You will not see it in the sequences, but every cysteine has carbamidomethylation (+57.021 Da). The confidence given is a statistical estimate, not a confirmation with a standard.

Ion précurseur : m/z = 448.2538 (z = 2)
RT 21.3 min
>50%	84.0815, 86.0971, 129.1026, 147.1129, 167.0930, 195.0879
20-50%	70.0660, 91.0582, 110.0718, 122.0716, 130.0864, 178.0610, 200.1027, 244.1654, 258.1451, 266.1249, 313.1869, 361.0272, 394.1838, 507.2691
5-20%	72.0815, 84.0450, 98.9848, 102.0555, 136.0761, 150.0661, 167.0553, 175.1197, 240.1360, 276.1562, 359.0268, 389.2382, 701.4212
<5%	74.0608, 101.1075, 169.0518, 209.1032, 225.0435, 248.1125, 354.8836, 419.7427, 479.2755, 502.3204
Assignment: GHAQILEK, probability 99%
Modifications: none
Molecular formula: C39H66N12O12
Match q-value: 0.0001
Residues the ladder does not order: none
Ions assigned: E-H2O immonium at 84.0450 | K-NH3 immonium at 84.0815 | L/I immonium at 86.0971 | K immonium at 101.1075 | E immonium at 102.0555 | H immonium at 110.0718 | y1-H2O at 129.1026 | y1-NH3 at 130.0864 | y1 at 147.1129 | a2 at 167.0930 | b2 at 195.0879 | AQ internal at 200.1027 | HA internal at 209.1032 | b3-H2O at 248.1125 | y2-H2O at 258.1451 | b3 at 266.1249 | y2 at 276.1562 | AQI internal at 313.1869 | y3 at 389.2382 | b4 at 394.1838 | y7++ at 419.7427 | a5 at 479.2755 | y4 at 502.3204 | b5 at 507.2691 | y6 at 701.4212

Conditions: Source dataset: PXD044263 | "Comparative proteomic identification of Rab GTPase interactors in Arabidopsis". Species sampled: Arabidopsis thaliana. The sample was digested using trypsin. Instrument = Q Exactive.